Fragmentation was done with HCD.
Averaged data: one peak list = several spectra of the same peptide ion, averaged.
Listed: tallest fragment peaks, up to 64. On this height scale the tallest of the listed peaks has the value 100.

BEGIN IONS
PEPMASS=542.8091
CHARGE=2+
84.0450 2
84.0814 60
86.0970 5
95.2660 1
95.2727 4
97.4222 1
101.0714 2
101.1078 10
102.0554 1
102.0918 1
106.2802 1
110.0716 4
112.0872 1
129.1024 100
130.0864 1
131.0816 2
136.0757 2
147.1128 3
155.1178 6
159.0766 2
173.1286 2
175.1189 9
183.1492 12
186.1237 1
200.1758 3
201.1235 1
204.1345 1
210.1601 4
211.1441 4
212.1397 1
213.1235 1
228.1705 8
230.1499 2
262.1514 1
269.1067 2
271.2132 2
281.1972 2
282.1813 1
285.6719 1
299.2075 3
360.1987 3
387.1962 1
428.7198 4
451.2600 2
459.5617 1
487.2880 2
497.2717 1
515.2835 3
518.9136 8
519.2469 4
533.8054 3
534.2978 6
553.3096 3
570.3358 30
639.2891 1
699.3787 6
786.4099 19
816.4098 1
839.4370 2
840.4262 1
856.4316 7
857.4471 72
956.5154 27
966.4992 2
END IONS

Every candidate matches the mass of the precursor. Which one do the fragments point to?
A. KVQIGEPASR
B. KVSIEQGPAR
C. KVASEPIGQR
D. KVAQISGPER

Choose C, KVASEPIGQR. Count of matched b and y ions: 5 for A, 5 for B, 11 for C and 6 for D.

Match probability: 99%
Assigned peaks: {"857.4471": "y8", "84.0814": "imm(K-NH3)", "570.3358": "y5", "956.5154": "y9", "786.4099": "y7", "101.1078": "a1", "175.1189": "y1", "228.1705": "b2", "534.2978": "precursor-NH3++", "699.3787": "y6", "86.0970": "imm(L/I)", "210.1601": "b2-H2O", "211.1441": "b2-NH3", "299.2075": "b3", "533.8054": "precursor-H2O++", "515.2835": "b5", "200.1758": "a2", "553.3096": "y5-NH3", "360.1987": "y3", "84.0450": "imm(E-H2O)", "839.4370": "y8-H2O", "131.0816": "AS-CO internal", "281.1972": "b3-H2O", "487.2880": "a5", "101.0714": "imm(Q)", "271.2132": "a3", "159.0766": "AS internal", "282.1813": "b3-NH3", "112.0872": "imm(R-NH3)", "497.2717": "b5-H2O", "102.0554": "imm(E)", "285.6719": "y5++", "840.4262": "y8-NH3"}